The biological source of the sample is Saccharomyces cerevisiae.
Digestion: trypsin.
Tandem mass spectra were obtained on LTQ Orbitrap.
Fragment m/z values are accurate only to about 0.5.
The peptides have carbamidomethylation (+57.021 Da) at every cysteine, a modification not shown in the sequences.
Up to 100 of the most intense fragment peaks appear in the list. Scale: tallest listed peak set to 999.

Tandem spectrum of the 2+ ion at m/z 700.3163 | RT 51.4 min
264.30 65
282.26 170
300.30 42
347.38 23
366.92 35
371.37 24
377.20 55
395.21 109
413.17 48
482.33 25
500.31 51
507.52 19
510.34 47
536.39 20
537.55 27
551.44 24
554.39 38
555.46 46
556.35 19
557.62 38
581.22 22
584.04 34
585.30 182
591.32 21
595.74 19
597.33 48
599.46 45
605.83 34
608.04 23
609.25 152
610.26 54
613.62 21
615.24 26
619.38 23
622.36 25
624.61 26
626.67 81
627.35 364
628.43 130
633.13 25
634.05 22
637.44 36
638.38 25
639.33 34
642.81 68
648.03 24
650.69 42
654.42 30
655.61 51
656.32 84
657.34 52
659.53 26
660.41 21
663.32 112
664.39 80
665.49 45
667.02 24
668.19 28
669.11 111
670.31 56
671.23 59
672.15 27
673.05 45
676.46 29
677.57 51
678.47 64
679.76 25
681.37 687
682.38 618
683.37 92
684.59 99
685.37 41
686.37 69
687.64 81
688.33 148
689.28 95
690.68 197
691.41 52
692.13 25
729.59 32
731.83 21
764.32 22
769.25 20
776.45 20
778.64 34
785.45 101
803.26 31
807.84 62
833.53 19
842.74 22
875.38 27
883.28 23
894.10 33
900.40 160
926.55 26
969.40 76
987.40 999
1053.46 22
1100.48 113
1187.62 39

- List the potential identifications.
  DPSISDSTSYAEK [very high]

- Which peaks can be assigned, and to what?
  y4 = 510.34, y7 = 785.45, y8 = 900.40, y9 = 987.40, y10 = 1100.48, y11 = 1187.62, b4 = 413.17, b5 = 500.31, b6 = 615.24, b8 = 803.26, b10 = 1053.46, y6-NH3 = 681.37, y9-H2O = 969.40, y11-H2O 2+ = 585.30, b3-H2O = 282.26, b4-H2O = 395.21, b5-H2O = 482.33

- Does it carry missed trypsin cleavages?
  There are none.

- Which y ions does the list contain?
  y4, y7, y8, y9, y10 and y11.

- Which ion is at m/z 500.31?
  The ion observed at m/z 500.31 is b5. It represents the first 5 residues (DPSIS), charge 1+.